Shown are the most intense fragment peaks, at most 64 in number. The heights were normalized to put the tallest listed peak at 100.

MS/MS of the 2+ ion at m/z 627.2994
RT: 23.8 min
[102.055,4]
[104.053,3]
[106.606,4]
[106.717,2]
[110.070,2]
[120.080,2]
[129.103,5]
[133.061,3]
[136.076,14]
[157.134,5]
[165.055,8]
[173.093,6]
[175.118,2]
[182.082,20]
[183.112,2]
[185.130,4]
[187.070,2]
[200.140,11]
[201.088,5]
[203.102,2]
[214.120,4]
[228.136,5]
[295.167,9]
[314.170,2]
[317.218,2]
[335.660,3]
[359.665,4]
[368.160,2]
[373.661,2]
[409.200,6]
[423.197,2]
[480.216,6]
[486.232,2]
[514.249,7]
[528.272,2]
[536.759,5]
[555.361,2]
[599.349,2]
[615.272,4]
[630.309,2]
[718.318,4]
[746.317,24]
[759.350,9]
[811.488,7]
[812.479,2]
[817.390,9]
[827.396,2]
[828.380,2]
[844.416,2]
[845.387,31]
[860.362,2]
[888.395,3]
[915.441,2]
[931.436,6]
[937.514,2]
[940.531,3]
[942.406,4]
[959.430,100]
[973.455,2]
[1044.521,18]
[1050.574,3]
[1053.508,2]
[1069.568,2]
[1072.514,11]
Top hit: AEEREMVNIY
P(correct): 99%
Modifications: none | Formula: C53H84N14O19S | Monoisotopic mass: 1252.5758 Da | Intensity explained: 72% | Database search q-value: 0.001 | Measured neutral mass: 1252.584 Da | Peptide ends: one end was not made by the enzyme | Order taken from the database: A1-E2, E3-R4
Fragment matches: y(1)+ = 182.082, y(2)+ = 295.167, y(8)+ = 1053.508, b(2)+ = 201.088, b(4)+ = 486.232, b(5)+ = 615.272, b(6)+ = 746.317, b(6)++ = 373.661, b(7)+ = 845.387, b(7)++ = 423.197, b(8)+ = 959.430, b(8)++ = 480.216, b(9)+ = 1072.514, b(9)++ = 536.759, b(8)-NH3+ = 942.406, a(2)+ = 173.093, a(6)+ = 718.318, a(7)+ = 817.390, a(8)+ = 931.436, a(9)+ = 1044.521, NI-CO internal = 200.140, VN internal = 214.120, NI internal = 228.136, E immonium = 102.055, M immonium = 104.053, Y immonium = 136.076

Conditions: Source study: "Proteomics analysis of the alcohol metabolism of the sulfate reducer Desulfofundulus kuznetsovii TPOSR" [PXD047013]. Biological source: Desulfofundulus sp. TPOSR. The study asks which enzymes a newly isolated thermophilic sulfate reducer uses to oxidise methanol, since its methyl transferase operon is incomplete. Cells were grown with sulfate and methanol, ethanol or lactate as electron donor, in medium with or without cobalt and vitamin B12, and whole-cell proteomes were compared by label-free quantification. Protein cleavage by trypsin. Measured on Orbitrap Exploris 480 (HCD).